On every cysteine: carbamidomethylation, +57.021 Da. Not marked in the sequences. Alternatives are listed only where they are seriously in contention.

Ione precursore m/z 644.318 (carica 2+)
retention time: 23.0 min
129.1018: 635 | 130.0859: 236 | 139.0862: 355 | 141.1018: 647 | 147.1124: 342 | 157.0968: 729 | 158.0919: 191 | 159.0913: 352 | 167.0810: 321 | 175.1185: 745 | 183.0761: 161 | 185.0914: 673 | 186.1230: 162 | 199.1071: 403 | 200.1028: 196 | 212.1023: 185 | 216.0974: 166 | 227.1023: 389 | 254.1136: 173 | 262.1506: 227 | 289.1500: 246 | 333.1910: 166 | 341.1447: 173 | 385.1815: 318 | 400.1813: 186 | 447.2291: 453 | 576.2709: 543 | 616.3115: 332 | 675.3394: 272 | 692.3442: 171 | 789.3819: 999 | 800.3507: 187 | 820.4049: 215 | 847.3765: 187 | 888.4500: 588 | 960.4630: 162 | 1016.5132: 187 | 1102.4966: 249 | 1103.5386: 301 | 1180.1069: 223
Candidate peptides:
  (+26.02)-ASSQVNVEGQSR (0.80)
Observed mass: 1286.621 Da
Assignments: 789.38: y7 | 175.12: y1 | 157.10: a2 | 185.09: b2 | 888.45: y8 | 576.27: y5 | 447.23: y4 | 167.08: b2-H2O | 1103.54: y10 | 675.34: y6 | 262.15: y2 | 158.09: y1-NH3 | 1016.51: y9 | 400.18: b4 | 254.11: b3-H2O | 216.10: int. SQ

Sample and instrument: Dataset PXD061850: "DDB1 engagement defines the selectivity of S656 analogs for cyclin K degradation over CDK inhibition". Sample organism: Homo sapiens. Digestion: trypsin. Mass spectrometer Q Exactive HF, fragmentation HCD.